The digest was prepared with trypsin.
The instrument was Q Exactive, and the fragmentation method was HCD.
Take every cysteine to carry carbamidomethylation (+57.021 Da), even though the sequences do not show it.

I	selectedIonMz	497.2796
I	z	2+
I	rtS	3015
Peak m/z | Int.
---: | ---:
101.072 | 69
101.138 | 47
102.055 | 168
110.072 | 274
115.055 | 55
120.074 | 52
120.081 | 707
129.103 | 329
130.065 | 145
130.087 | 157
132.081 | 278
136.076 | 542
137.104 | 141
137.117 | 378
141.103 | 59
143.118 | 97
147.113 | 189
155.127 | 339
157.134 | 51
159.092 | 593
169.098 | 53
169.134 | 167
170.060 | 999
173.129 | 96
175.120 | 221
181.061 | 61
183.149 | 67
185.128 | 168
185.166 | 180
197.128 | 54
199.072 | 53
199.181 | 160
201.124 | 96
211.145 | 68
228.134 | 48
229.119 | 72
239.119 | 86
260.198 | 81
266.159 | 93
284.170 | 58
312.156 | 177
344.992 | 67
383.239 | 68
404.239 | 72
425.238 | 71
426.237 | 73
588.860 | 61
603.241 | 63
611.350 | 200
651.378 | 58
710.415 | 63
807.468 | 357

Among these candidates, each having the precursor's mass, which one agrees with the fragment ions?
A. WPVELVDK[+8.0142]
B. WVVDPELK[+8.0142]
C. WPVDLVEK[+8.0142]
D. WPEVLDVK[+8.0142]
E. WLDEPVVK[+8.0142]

The answer is WPVDLVEK[+8.0142], option C.

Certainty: very high
Peak annotations: y1 155.127 | y2 284.170 | y3 383.239 | y5 611.350 | y6 710.415 | y7 807.468 | y7++ 404.239 | y1-H2O 137.117 | y2-H2O 266.159 | int. PVD 312.156 | int. PVDL 425.238 | Imm-E 102.055 | Imm-W 159.092